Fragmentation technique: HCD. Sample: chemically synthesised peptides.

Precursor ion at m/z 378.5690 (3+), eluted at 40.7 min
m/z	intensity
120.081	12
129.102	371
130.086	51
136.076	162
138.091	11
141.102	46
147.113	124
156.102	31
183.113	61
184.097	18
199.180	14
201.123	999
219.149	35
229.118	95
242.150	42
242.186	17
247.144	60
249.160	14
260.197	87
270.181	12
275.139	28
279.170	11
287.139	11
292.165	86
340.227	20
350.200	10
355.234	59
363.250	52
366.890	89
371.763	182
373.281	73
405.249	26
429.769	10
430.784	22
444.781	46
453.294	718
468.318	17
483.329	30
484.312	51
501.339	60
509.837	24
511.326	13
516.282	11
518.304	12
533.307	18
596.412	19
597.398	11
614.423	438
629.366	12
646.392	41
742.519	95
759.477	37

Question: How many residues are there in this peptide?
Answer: It contains 9 residues.

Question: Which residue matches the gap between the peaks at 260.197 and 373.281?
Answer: Measured gap 113.084 versus residue mass 113.084: a match to leucine or isoleucine (L/I).

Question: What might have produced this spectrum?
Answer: DLYKLQILK
Confidence in the match: firm

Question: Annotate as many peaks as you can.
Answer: 147.113 y1, 260.197 y2, 373.281 y3, 501.339 y4, 614.423 y5, 742.519 y6, 371.763 y6 2+, 453.294 y7 2+, 509.837 y8 2+, 340.227 y8 3+, 229.118 b2, 129.102 y1-H2O, 130.086 y1-NH3, 242.186 y2-H2O, 483.329 y4-H2O, 484.312 y4-NH3, 597.398 y5-NH3, 363.250 y6-NH3 2+, 444.781 y7-NH3 2+, 201.123 a2, 242.150 internal LQ, 292.165 internal YK, 355.234 internal LQI, 405.249 internal LYK, 468.318 internal LQIL, 533.307 internal YKLQ, 136.076 immonium Y